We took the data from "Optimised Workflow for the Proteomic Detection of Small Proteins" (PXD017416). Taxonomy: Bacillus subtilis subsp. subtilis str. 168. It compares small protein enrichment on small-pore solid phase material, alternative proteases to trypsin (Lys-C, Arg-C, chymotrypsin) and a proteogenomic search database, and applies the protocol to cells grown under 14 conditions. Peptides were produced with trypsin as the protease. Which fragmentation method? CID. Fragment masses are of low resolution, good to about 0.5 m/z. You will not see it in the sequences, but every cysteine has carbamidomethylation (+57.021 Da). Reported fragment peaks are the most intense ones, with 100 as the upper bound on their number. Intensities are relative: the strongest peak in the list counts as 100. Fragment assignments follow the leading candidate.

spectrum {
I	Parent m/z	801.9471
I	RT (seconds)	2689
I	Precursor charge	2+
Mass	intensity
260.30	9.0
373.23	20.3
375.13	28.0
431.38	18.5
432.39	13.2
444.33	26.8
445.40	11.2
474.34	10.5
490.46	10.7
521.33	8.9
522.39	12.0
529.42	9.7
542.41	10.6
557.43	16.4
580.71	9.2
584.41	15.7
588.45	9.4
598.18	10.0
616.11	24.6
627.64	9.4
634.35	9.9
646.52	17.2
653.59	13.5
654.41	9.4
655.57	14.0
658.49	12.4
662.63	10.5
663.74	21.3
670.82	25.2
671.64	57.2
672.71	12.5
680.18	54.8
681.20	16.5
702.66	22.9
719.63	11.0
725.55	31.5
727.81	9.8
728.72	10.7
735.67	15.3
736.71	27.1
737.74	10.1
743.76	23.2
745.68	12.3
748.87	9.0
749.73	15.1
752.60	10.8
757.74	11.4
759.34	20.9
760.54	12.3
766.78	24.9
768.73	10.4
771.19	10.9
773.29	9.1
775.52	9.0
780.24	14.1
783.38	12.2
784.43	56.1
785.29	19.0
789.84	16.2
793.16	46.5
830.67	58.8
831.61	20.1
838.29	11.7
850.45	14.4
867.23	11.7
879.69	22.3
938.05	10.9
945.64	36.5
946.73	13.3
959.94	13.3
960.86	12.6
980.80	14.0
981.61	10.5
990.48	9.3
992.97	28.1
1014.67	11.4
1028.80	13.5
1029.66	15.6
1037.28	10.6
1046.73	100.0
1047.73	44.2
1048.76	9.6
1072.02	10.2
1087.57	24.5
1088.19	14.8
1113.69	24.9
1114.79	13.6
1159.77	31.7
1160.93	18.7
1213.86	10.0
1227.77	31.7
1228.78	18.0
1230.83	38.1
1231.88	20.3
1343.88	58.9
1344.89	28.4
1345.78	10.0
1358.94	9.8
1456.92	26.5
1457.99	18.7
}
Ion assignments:
y2 +LK	260.30
y4 +TE	490.46
y5 +R	646.52
y7 +AL	830.67
y8 +D	945.64
y9 +T	1046.73
y10 +I	1159.77
y11 +A	1230.83
y11^2	616.11
y12 +Q	1358.94
y12^2	680.18
y13^2 +I	736.71
b3 +MIQ	373.23
b4 +A	444.33
b5 +I	557.43
b6 +T	658.49
b10	1113.69
b12 +TE	1343.88
b13 +L	1456.92
y9-NH3	1029.66
a5	529.42
prec-H2O^2	793.16
b4 13C	445.40
y7 13C	831.61
y8 13C	946.73
y9 13C	1047.73
b10 13C	1114.79
y10 13C	1160.93
y11 13C	1231.88
b12 13C	1344.89
b13 13C	1457.99
Match: MIQAITDALRTELK (confident, 99%)
Modified residues: none
Chemical formula: C69H123N19O22S
Calculated monoisotopic mass: 1601.8811 Da
Matched intensity: 45%
Bond coverage: 11 of 13
Organism: Bacillus subtilis
Termini: one end was not made by the enzyme
Stretches of unproven order: A8-L9, T11-E12